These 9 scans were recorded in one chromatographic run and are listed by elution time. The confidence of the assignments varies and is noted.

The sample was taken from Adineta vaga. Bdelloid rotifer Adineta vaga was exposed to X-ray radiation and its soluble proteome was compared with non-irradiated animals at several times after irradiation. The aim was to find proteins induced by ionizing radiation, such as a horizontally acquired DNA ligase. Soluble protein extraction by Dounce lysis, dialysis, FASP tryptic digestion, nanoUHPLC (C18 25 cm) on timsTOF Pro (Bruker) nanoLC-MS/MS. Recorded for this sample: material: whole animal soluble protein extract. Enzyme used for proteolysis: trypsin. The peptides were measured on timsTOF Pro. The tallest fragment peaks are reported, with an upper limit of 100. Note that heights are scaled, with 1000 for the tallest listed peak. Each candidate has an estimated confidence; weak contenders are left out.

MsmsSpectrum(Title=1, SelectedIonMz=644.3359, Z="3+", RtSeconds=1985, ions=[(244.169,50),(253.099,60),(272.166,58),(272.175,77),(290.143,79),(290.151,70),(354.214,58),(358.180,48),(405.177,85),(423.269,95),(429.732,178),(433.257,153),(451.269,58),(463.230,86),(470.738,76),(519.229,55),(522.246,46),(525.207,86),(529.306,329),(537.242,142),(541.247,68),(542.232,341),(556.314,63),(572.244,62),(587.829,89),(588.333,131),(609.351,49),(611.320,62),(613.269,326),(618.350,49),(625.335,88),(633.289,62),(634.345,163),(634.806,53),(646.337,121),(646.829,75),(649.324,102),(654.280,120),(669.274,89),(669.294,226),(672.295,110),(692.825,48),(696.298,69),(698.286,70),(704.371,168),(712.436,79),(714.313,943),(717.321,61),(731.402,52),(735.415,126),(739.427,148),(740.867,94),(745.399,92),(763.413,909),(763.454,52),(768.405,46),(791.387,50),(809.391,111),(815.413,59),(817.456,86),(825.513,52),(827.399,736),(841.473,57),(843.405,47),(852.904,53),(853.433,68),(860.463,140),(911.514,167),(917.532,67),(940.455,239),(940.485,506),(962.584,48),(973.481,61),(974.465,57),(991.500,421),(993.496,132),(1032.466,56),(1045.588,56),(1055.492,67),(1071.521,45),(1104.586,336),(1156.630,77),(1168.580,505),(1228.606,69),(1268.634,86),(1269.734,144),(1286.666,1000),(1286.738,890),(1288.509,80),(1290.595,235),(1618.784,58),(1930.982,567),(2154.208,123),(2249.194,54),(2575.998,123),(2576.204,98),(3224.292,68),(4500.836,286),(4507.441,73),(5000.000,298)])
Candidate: LISHPSQPMIITAHDDR
ID confidence: high, 99%
Competing matches: none close
Error: +6.6 ppm | Order not fixed by the main ion series: P5-Q7, D16-R17
Marked peaks:
| m/z | ion |
|---|---|
| 290.143 | y2 |
| 405.177 | y3 |
| 423.269 | a4 |
| 433.257 | b4-H2O |
| 451.269 | b4 |
| 470.738 | y8++ |
| 525.207 | y4-NH3 |
| 541.247 | int(PSQPM) |
| 542.232 | y4 |
| 556.314 | int(PMIIT) |
| 609.351 | b11++ |
| 613.269 | y5 |
| 696.298 | y6-H2O |
| 714.313 | y6 |
| 735.415 | a7 |
| 740.867 | y13++ |
| 745.399 | b7-H2O |
| 763.413 | b7 |
| 809.391 | y14++ |
| 827.399 | y7 |
| 852.904 | y15++ |
| 860.463 | b8 |
| 940.485 | y8 |
| 973.481 | b9-H2O |
| 974.465 | b9-NH3 |
| 991.500 | b9 |
| 1071.521 | y9 |
| 1104.586 | b10 |
| 1168.580 | y10 |
| 1930.982 | parent |

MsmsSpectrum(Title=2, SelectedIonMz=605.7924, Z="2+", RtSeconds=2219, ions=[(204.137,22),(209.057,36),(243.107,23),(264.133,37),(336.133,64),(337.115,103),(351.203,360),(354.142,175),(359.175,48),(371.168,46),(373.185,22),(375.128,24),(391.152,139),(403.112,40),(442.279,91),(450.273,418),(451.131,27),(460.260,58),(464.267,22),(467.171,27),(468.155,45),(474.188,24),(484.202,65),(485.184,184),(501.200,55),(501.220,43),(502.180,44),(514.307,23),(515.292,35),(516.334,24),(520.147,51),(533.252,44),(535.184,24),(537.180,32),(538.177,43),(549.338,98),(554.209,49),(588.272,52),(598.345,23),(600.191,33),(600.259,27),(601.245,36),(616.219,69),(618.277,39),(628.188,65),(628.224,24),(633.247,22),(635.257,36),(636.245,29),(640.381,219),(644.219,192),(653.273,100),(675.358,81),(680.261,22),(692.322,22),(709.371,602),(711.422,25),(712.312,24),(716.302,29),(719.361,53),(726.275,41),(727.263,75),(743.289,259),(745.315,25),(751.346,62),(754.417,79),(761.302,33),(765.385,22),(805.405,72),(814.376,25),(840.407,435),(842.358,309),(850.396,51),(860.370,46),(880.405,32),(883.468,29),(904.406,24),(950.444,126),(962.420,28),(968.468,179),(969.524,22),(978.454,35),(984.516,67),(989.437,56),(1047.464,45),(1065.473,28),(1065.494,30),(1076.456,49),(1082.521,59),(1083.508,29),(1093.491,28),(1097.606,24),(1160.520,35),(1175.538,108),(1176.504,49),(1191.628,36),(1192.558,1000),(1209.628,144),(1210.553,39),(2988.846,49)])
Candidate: QNQMC(+57.02)VVFGK
ID confidence: high, 99%
Competing matches: none close
Error: +5.6 ppm | Order not fixed by the main ion series: G9-K10
Marked peaks:
| m/z | ion |
|---|---|
| 204.137 | y2 |
| 243.107 | b2 |
| 351.203 | y3 |
| 354.142 | b3-NH3 |
| 359.175 | int(C(+57.02)VV) |
| 371.168 | b3 |
| 450.273 | y4 |
| 484.202 | b4-H2O |
| 485.184 | b4-NH3 |
| 533.252 | y9-NH3++ |
| 549.338 | y5 |
| 644.219 | b5-H2O |
| 709.371 | y6 |
| 743.289 | b6-H2O |
| 761.302 | b6 |
| 840.407 | y7 |
| 842.358 | b7-H2O |
| 860.370 | b7 |
| 968.468 | y8 |
| 989.437 | b8-H2O |
| 1065.494 | y9-NH3 |
| 1082.521 | y9 |
Probable second peptide in the scan: LLTENPTPGIR, charge 2, m/z 605.85; its peaks: y4 442.279, y6 640.381, y7 754.417, y8 883.468, y9 984.516

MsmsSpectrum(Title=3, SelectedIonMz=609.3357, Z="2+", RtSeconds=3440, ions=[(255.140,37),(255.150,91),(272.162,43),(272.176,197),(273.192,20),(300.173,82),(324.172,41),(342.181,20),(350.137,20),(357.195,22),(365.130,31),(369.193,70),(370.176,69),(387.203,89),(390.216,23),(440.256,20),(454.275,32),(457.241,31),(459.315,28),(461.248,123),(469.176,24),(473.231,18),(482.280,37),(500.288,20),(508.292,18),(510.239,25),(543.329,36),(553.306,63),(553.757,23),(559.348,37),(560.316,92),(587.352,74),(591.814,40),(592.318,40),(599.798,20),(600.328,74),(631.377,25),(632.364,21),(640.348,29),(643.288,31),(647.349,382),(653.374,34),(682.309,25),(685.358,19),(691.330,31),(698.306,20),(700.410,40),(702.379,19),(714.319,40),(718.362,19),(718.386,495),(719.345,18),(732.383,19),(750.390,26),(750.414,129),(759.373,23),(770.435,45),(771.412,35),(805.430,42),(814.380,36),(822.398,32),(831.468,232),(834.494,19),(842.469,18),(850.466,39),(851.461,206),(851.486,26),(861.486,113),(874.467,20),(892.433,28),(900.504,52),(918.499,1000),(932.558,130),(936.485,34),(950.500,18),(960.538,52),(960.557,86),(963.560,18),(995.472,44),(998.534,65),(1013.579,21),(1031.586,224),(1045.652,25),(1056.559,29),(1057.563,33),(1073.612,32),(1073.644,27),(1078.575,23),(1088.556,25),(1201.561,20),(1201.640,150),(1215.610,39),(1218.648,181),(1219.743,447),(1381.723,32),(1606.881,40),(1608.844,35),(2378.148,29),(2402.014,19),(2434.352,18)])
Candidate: WLSLASVATNR
ID confidence: high, 99%
Competing matches: none close
Error: +0.3 ppm | Order not fixed by the main ion series: A8-R11
Marked peaks:
| m/z | ion |
|---|---|
| 272.162 | int(SLA) |
| 272.176 | a2 |
| 300.173 | b2 |
| 369.193 | b3-H2O |
| 387.203 | b3 |
| 461.248 | y4 |
| 482.280 | b4-H2O |
| 500.288 | b4 |
| 560.316 | y5 |
| 600.328 | parent-H2O++ |
| 640.348 | b6-H2O |
| 647.349 | y6 |
| 718.386 | y7 |
| 831.468 | y8 |
| 918.499 | y9 |
| 1013.579 | y10-H2O |
| 1031.586 | y10 |

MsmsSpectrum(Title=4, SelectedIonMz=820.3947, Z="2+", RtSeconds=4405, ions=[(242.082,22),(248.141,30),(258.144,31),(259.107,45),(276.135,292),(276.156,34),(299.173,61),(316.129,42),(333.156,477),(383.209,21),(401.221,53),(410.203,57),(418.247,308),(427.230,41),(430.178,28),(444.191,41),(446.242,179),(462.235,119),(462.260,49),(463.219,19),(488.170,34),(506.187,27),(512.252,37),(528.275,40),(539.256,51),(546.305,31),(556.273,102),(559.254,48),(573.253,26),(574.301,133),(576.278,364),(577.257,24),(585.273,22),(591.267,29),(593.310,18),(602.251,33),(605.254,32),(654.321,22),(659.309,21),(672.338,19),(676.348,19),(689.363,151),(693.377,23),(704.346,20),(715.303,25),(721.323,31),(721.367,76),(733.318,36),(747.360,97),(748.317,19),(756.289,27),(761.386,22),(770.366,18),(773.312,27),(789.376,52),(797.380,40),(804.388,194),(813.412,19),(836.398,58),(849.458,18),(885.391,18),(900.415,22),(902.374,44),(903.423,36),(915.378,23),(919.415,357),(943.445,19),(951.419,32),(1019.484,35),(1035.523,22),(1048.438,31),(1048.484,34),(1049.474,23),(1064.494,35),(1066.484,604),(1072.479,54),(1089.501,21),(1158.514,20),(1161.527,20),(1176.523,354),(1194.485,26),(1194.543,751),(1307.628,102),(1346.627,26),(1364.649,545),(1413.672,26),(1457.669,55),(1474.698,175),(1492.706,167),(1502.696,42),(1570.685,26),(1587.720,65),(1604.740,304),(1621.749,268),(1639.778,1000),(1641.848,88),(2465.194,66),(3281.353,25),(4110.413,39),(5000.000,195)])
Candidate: FQGINFEDINWEK
ID confidence: fairly high, 95%
Competing matches: none close
Error: +4.3 ppm | Order not fixed by the main ion series: N5-E7, E12-K13
Marked peaks:
| m/z | ion |
|---|---|
| 248.141 | a2 |
| 258.144 | y2-H2O |
| 259.107 | b2-NH3 |
| 276.135 | b2 |
| 276.156 | y2 |
| 299.173 | int(QGI) |
| 316.129 | b3-NH3 |
| 333.156 | b3 |
| 418.247 | a4 |
| 446.242 | b4 |
| 462.235 | y3 |
| 506.187 | int(NFED) |
| 559.254 | y4-NH3 |
| 576.278 | y4 |
| 654.321 | y10++ |
| 672.338 | y5-NH3 |
| 689.363 | y5 |
| 804.388 | y6 |
| 836.398 | b7 |
| 951.419 | b8 |
| 1161.527 | b10-NH3 |
| 1176.523 | y9-H2O |
| 1194.543 | y9 |
| 1307.628 | y10 |
| 1346.627 | b11-H2O |
| 1474.698 | y12-H2O |
| 1492.706 | y12 |
| 1639.778 | parent |

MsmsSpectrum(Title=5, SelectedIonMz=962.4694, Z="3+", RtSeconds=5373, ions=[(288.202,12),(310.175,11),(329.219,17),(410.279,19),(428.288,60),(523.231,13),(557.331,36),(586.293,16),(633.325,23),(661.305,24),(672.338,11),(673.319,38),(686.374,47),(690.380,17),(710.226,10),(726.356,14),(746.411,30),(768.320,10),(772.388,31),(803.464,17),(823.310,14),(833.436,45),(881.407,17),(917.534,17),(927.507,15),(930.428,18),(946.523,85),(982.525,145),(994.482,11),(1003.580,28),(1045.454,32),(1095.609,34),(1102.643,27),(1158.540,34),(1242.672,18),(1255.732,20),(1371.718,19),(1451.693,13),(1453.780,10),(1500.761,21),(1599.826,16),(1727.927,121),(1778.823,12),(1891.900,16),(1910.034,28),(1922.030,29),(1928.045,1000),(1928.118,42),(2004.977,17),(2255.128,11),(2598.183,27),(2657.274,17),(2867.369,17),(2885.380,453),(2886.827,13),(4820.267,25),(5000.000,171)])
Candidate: VEESGEHIILGTGELYLDC(+57.02)VMHDLR
ID confidence: fairly high, 90%
Competing matches: none close
Error: +4.4 ppm | Order not fixed by the main ion series: V1-E2, E3-E6, G11-T12, G13-E14, C19-D23, L24-R25
Marked peaks:
| m/z | ion |
|---|---|
| 288.202 | y2 |
| 523.231 | y8++ |
| 633.325 | b12++ |
| 661.305 | y10++ |
| 726.356 | b14++ |
| 768.320 | b7 |
| 881.407 | b8 |
| 930.428 | y7 |
| 994.482 | b9 |
| 1045.454 | y8 |
| 1158.540 | y9 |
| 1451.693 | b14 |
| 1778.823 | y15 |
| 1891.900 | y16 |
| 2004.977 | y17 |
| 2255.128 | y19 |
| 2598.183 | b23 |
| 2657.274 | y23 |
| 2885.380 | parent |

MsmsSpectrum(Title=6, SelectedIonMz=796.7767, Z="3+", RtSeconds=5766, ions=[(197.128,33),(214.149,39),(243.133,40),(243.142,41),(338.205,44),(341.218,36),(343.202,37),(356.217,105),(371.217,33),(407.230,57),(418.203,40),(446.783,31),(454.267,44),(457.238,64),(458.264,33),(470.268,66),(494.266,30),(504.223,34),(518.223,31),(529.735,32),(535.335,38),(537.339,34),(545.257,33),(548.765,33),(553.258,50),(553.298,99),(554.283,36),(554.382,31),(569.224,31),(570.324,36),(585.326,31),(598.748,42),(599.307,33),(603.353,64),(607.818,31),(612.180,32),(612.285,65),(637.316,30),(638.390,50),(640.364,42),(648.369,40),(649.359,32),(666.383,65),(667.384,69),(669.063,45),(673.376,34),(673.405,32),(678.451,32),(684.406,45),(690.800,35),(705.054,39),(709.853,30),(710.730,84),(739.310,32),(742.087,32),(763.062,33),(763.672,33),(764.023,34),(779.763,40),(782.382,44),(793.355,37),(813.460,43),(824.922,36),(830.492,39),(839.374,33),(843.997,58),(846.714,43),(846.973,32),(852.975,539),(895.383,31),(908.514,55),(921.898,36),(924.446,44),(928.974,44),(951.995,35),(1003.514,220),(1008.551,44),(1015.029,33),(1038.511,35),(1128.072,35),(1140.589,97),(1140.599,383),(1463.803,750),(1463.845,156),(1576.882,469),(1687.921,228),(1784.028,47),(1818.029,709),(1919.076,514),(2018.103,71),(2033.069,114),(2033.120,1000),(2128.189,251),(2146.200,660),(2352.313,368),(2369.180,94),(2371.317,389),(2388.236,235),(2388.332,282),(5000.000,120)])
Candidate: EILNTIQLPLLHPDLFGDLAR
ID confidence: fairly high, 90%
Competing matches: none close
Error: -5.4 ppm | Order not fixed by the main ion series: E1-I2, P9-L11, P13-R21
Marked peaks:
| m/z | ion |
|---|---|
| 243.133 | b2 |
| 338.205 | b3-H2O |
| 341.218 | int(ILN) |
| 356.217 | b3 |
| 457.238 | y4-NH3 |
| 470.268 | b4 |
| 553.298 | b5-H2O |
| 554.283 | b5-NH3 |
| 666.383 | b6-H2O |
| 852.975 | y15++ |
| 908.514 | b8-NH3 |
| 1003.514 | y9 |
| 1008.551 | y18-NH3++ |
| 1140.589 | y10 |
| 1463.803 | y13 |
| 1576.882 | y14 |
| 1687.921 | y15-NH3 |
| 1818.029 | y16 |
| 1919.076 | y17 |
| 2033.120 | y18 |
| 2128.189 | y19-H2O |
| 2146.200 | y19 |
| 2388.332 | parent |

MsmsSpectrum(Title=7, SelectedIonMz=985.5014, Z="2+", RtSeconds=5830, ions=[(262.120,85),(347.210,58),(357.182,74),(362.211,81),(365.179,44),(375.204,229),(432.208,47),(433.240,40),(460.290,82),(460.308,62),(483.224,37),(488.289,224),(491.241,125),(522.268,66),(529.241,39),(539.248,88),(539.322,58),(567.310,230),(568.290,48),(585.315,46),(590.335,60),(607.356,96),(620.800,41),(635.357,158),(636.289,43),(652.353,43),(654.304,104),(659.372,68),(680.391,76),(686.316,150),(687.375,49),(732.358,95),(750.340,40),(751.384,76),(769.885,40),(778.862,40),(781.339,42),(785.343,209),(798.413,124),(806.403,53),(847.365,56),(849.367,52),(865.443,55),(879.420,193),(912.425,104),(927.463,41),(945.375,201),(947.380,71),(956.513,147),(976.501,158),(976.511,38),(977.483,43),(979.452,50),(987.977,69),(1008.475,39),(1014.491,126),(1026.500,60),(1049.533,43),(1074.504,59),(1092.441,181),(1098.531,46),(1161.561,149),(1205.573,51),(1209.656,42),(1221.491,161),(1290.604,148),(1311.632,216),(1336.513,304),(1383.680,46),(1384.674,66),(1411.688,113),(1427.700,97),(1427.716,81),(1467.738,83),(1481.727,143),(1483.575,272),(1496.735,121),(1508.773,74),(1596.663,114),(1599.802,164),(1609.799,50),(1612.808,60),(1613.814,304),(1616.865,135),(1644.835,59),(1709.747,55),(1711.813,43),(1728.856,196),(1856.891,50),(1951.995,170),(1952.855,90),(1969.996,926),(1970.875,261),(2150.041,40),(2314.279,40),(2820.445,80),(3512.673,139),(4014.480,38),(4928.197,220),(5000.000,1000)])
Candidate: LQDPLLEFSQLFNYDK
ID confidence: high, 99%
Competing matches: none close
Error: +2.5 ppm | Order not fixed by the main ion series: L1-Q2, P4-L5, Q10-L11, N13-K16
Marked peaks:
| m/z | ion |
|---|---|
| 357.182 | b3 |
| 539.248 | y4 |
| 539.322 | a5 |
| 567.310 | b5 |
| 686.316 | y5 |
| 798.413 | y13-H2O++ |
| 927.463 | y7 |
| 956.513 | b8 |
| 976.501 | parent-H2O++ |
| 1014.491 | y8 |
| 1161.561 | y9 |
| 1290.604 | y10 |
| 1613.814 | y13 |
| 1711.813 | y14-NH3 |
| 1728.856 | y14 |
| 1969.996 | parent |

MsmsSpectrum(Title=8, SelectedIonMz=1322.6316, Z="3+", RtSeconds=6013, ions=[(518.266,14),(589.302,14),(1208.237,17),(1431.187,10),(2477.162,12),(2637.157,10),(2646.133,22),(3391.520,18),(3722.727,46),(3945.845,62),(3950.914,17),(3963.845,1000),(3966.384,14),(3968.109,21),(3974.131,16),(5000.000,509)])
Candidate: MITTAADDSSLSQAVATLEELDWC(+57.02)LEQLETMQTHK
ID confidence: low, 60%
Competing matches: none close
Marked peaks:
| m/z | ion |
|---|---|
| 518.266 | b5 |
| 589.302 | b6 |

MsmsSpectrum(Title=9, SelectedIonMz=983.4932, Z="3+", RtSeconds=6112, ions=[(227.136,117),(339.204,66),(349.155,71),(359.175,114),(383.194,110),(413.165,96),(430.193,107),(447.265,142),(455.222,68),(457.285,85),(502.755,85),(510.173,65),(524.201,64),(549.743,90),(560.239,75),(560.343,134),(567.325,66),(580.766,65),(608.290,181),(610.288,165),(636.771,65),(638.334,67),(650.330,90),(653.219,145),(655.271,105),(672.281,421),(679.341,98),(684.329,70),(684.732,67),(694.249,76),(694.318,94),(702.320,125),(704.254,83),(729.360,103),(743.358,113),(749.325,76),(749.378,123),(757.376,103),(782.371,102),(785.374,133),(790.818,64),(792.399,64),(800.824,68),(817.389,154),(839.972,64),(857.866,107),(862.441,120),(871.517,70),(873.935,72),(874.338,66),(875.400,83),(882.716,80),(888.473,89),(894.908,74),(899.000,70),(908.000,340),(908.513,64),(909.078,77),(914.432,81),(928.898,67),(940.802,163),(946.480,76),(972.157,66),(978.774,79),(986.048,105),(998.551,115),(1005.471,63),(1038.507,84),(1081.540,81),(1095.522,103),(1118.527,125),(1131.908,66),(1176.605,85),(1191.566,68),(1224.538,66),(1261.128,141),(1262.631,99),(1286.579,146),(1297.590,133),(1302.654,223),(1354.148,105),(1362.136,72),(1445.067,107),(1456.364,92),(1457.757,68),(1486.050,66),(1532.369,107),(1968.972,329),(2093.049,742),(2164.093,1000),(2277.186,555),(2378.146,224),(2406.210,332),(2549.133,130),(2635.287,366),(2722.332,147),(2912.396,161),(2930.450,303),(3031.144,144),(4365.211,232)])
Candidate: (+42.01)-ALSNDELAC(+57.02)VYAALILADDNVDIKGDK
ID confidence: fairly high, 90%
Competing matches: none close
Error: +3.2 ppm | Order not fixed by the main ion series: A1-L2, C9-I15, L16-A17, N20-D22, K24-K27
Marked peaks:
| m/z | ion |
|---|---|
| 227.136 | b2 |
| 430.193 | int(LSND) |
| 447.265 | y4 |
| 560.343 | y5 |
| 672.281 | b6 |
| 757.376 | a7 |
| 785.374 | b7 |
| 888.473 | y8 |
| 1038.507 | y19-NH3++ |
| 1118.527 | y10 |
| 1261.128 | y23++ |
| 1302.654 | y12 |
| 2093.049 | y19 |
| 2164.093 | y20 |
| 2277.186 | y21 |
| 2406.210 | y22 |
| 2635.287 | y24 |
| 2722.332 | y25 |